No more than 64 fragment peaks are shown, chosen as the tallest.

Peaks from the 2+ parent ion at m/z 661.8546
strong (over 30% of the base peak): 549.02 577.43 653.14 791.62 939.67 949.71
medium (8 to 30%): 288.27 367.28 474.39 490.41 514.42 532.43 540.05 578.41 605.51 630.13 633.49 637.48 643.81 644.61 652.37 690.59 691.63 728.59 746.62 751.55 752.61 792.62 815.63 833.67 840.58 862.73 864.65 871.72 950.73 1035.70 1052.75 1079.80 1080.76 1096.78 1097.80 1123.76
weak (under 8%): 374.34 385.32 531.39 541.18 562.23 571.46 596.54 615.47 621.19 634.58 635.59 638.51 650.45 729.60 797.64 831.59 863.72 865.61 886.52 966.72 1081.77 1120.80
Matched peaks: y2 (288.27), y4 (490.41), y5 (577.43), y6 (690.59), y7 (791.62), y8 (862.73), y9 (949.71), y10 (1096.78), y10^2+ (549.02), b3 (374.34), b5 (532.43), b6 (633.49), b7 (746.62), b8 (833.67), b10 (1035.70), y3-H2O (385.32), y11-H2O^2+ (596.54), b5-H2O (514.42), b6-H2O (615.47), b7-H2O (728.59), b8-H2O (815.63), a11 (1120.80), y11^2+ or a6 (605.51), p-H2O^2+ (653.14), y5 isotope (578.41), b6 isotope (634.58), y6 isotope (691.63), y7 isotope (792.62), y8 isotope (863.72), y9 isotope (950.73), y10 isotope (1097.80)
Possible identities:
* ILM[+15.9949]SATLSSDLR	very strong
Theoretical neutral mass: 1321.6912 Da
Mass error: +2.6 ppm
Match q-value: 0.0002
Protein: KOW domain-containing protein (SELMODRAFT_227399, D8QWN3)
Protein positions: 28-39
Protein's organism: Selaginella moellendorffii

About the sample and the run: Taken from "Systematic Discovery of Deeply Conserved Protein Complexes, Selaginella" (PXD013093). The sample is from Selaginella moellendorffii. Sample details: run type: fraction series; material: green tissue; extract: native protein extract, size exclusion chromatography; fraction: SEC fraction 06. Peptides were produced with trypsin as the protease. The peptides were measured on Orbitrap Fusion Lumos. Expect fragment mass errors of up to 0.5 m/z.